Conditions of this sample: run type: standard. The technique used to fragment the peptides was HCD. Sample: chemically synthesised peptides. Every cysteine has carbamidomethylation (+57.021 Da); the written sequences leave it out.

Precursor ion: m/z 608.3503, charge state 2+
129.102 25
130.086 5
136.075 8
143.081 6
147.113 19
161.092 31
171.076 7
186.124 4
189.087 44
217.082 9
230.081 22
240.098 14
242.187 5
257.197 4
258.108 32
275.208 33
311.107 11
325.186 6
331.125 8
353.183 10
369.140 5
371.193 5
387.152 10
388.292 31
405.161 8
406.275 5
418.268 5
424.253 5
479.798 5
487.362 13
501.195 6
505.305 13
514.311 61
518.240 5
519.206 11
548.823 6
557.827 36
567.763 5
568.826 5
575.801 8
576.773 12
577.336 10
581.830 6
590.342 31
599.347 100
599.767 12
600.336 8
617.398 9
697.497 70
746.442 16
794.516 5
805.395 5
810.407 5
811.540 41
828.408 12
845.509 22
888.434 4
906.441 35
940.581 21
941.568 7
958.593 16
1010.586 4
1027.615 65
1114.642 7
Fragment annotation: {"129.102": "y1-H2O", "130.086": "y1-NH3", "147.113": "y1", "161.092": "a2", "171.076": "b2-H2O", "189.087": "b2", "217.082": "internal SE", "242.187": "internal IK", "257.197": "y2-H2O", "258.108": "b3-H2O", "275.208": "y2", "325.186": "internal NPL", "331.125": "internal SEN", "387.152": "b4-H2O", "388.292": "y3", "405.161": "b4", "406.275": "y7^2+", "424.253": "internal NPLV", "487.362": "y4", "501.195": "b5-H2O", "505.305": "y9-H2O^2+", "514.311": "y9^2+", "519.206": "b5", "548.823": "y10-H2O^2+", "557.827": "y10^2+", "599.347": "precursor-H2O^2+", "697.497": "y6", "794.516": "y7-NH3", "810.407": "b8-H2O", "811.540": "y7", "828.408": "b8", "940.581": "y8", "1010.586": "y9-NH3", "1027.615": "y9", "1114.642": "y10"}
Ranked matches:
1) TSSENPLVIKK	confident
Modifications: none | Molecular formula: C53H94N14O18 | Monoisotopic mass: 1214.6871 Da | Error: -0.8 ppm | Share of listed intensity explained: 71% | Cleavages seen: 9 of 10 | Order not shown by the fragments: P6-L7